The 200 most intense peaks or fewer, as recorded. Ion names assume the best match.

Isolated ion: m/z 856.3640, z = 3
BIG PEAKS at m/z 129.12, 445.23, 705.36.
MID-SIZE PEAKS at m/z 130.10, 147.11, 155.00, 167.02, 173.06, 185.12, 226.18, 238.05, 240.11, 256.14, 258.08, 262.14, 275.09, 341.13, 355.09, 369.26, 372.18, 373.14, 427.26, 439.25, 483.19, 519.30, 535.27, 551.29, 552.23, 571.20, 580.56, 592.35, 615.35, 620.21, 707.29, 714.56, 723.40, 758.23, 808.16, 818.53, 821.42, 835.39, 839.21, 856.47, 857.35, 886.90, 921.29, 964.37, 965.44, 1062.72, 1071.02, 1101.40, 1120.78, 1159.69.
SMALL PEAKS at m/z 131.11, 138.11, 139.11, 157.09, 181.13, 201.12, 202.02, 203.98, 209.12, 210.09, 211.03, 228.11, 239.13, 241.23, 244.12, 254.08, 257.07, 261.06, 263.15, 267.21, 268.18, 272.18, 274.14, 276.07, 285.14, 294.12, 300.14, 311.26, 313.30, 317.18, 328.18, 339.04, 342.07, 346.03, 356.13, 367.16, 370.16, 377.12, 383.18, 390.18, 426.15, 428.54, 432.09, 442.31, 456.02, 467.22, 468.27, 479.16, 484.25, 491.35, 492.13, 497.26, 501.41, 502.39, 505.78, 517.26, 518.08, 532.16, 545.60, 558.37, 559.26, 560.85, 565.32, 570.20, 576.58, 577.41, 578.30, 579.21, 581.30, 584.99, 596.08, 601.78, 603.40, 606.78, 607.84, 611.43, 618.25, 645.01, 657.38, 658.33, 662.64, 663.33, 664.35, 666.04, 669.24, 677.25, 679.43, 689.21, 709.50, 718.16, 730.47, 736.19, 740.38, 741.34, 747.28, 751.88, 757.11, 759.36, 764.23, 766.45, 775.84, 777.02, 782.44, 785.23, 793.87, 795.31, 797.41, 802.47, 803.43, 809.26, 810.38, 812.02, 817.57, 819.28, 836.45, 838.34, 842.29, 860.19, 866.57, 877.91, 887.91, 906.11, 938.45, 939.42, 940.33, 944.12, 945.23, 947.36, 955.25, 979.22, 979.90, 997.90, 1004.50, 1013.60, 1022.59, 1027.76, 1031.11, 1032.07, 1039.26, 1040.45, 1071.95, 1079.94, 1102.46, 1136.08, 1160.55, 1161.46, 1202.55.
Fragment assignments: y1+ 147.11 | y2+ 262.14 | y3+ 390.18 | y4+ 519.30 | y6+ 707.29 | y7+ 835.39 | y8+ 964.37 | y9+ 1101.40 | y9++ 551.29 | y10+ 1202.55 | b2+ 201.12 | b6+ 664.35 | y1-H2O+ 129.12 | y3-NH3+ 373.14 | y19-H3PO4++ 1071.02 | a2+ 173.06 | y7+ isotope 836.45 | y8+ isotope 965.44 | y9+ isotope 1102.46
Interpretation: AEKPS[Phospho]ALNSEEETHEQSTEQDK (toss-up); alternatively AEKPSALNSEEET[Phospho]HEQSTEQDK (toss-up); alternatively AEKPSALNS[Phospho]EEETHEQSTEQDK (long shot)
The fragments leave the site open.
Protein's organism: Mus musculus

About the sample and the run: Species: Mus musculus. Run on Orbitrap Fusion Lumos. Low-resolution MS/MS; allow 0.5 m/z on fragment masses.